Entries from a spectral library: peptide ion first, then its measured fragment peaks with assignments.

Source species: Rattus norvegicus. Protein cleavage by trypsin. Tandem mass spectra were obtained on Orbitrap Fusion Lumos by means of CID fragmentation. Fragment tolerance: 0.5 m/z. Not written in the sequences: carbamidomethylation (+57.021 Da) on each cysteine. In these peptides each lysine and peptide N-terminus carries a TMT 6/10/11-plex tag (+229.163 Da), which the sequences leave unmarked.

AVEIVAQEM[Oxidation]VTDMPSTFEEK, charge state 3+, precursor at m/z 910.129
BEGIN PEAKS
376.4		75 = y1
533.8		153 = y7(2+)
534.5		83
599.3		76 = y8(2+)
608.8		127 = b9(2+)
609.5		81
634.4		91 = y3
658.5		380 = b10(2+)
707.2		70 = y10(2+)
708.8		134 = b11(2+)
709.4		101
741.4		266 = b5
742.5		110 = b5 iso1
757.4		153 = y11(2+) or b12-18(2+)
758.0		82
766.4		478 = b12(2+)
767.0		184
791.3		156
812.5		69 = b6
813.5		85
825.2		68
832.2		339 = b13(2+)
870.4		104
878.7		79
883.4		77
889.1		72
898.5		140
901.5		73
922.4		72 = b7-18
940.6		120 = b7
945.0		86
969.9		167
1012.3		80
1017.9		155
1039.2		124 = b17-18(2+)
1066.5		999 = y7
1067.6		363 = y7 iso1
1087.4		159
1197.6		79 = y8
1662.9		110 = b13
END PEAKS
Estimated probability: 0.99

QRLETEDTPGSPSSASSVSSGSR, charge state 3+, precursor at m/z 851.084
BEGIN PEAKS
366.2		80
493.2		68 = y5
493.9		85 = b6(2+)
551.3		999 = b7(2+)
555.0		83 = y12(2+)
579.8		54
592.7		72
601.8		121 = b8(2+)
657.2		160
675.4		165 = y15(2+)
679.1		143 = b10(2+)
699.6		64
700.5		150
708.4		62
713.4		140 = b11-18(2+)
722.4		351 = b11(2+)
739.6		55 = b4-17
766.3		137 = y8
819.4		96 = y9-18
833.4		69
835.3		52
836.4		80
837.4		72
839.2		69
893.5		64 = b15(2+)
924.4		100 = y10
964.1		166
1011.5		87 = y11
1045.2		285
1101.6		118 = b7
1108.5		475 = y12
1109.5		80 = y12 iso1
1188.8		51
1197.2		82
1202.7		166 = b8
1227.8		154
1252.6		57 = y14
1349.7		130 = y15
1443.8		58 = b11
1450.7		262 = y16
END PEAKS
Estimated probability: 0.99

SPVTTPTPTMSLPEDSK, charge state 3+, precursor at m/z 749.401
BEGIN PEAKS
376.2		56 = y1
402.7		184 = y5(2+)
547.3		39 = b9-18(2+)
578.3		65 = y3
612.8		112 = b10-18(2+)
621.8		96 = b10(2+)
647.4		42
656.3		278 = b11-18(2+)
658.4		44 = y10-18(2+)
665.3		132 = b11(2+)
667.4		107 = y10(2+)
698.6		55
703.9		134
707.3		51 = y4
708.9		42 = y11-18(2+)
710.1		64
712.9		979 = b12-18(2+)
713.6		116
715.4		130 = b5
721.9		199 = b12(2+)
722.5		40
727.7		81
728.3		58
729.2		39
731.4		66
733.1		43
737.4		95
740.3		103
803.3		80
804.4		999 = y5
805.5		96 = y5 iso1
913.5		103 = b7
917.5		40 = y6
920.5		69
927.2		70
935.9		92 = b16(2+)
992.4		88
1004.6		38 = y7
1044.2		39
1442.8		92 = b12
END PEAKS
Estimated probability: 0.99

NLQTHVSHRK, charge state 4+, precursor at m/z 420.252
BEGIN PEAKS
230.2		289
331.7		363 = y6(3+)
335.1		61 = y3(2+)
344.1		154 = b1
365.3		170 = y7(3+)
376.3		140 = y1
378.9		399 = y4(2+)
388.3		138
389.4		73
398.4		209
399.5		55
400.6		138
402.3		144
403.1		113
403.8		57
404.4		97
405.1		182
409.2		145
411.7		999
412.7		81
414.4		63
415.8		616 = precursor-18(4+)
428.2		488 = y5(2+)
429.0		316
435.2		334 = b9(3+)
441.1		646
457.3		213 = b2
461.9		63 = b6(2+)
474.2		171
496.7		409 = y6(2+)
497.4		331
501.7		63
507.5		143
508.4		60
538.6		92
547.5		809 = y7(2+)
548.4		64
585.3		179 = b3
586.3		59 = b3 iso1
686.3		115 = b4
END PEAKS
Estimated probability: 0.99

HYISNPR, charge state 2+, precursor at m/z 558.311
BEGIN PEAKS
175.2		81 = y1
230.2		261
255.1		99 = y2-17
272.2		142 = y2
339.2		126 = a1
367.3		235 = b1
473.2		153 = y4
504.8		148
505.9		90
509.2		104
515.9		85
519.8		88
522.2		189
523.0		121
525.1		159
526.3		439
528.0		90
529.1		79
530.2		269 = b2
530.8		73
533.9		74
535.5		102
536.4		115
537.4		162
540.1		657
541.2		639
542.3		74
543.3		87
549.3		999 = precursor-18(2+)
552.3		80
586.3		179 = y5
643.2		144
749.4		848 = y6
844.4		498 = b5
886.4		309
941.5		98 = b6
957.5		586
958.5		373
959.6		169
961.4		161
END PEAKS
Estimated probability: 0.99

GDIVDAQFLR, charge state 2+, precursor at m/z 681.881
BEGIN PEAKS
376.2		37
400.5		38
402.2		203 = b2
418.2		27 = y3-17
461.8		67
515.2		70 = b3
545.0		31
563.4		25 = y4
576.3		33
599.6		26
614.3		83 = b4
631.4		29
634.4		981 = y5
635.5		46 = y5 iso1
646.5		76
653.7		26
658.7		29
659.9		66
660.9		38
663.1		27
664.0		74
666.7		26
670.0		57
672.9		198 = precursor-18(2+)
729.4		999 = b5
741.5		34
749.4		54 = y6
776.0		35
787.3		31
800.4		48 = b6
848.4		55 = y7
928.5		151 = b7
961.5		204 = y8
1075.6		110 = b8
1133.5		45
1188.6		85 = b9
1204.7		80
1205.6		91
1206.7		56
1208.6		85
END PEAKS
Estimated probability: 0.99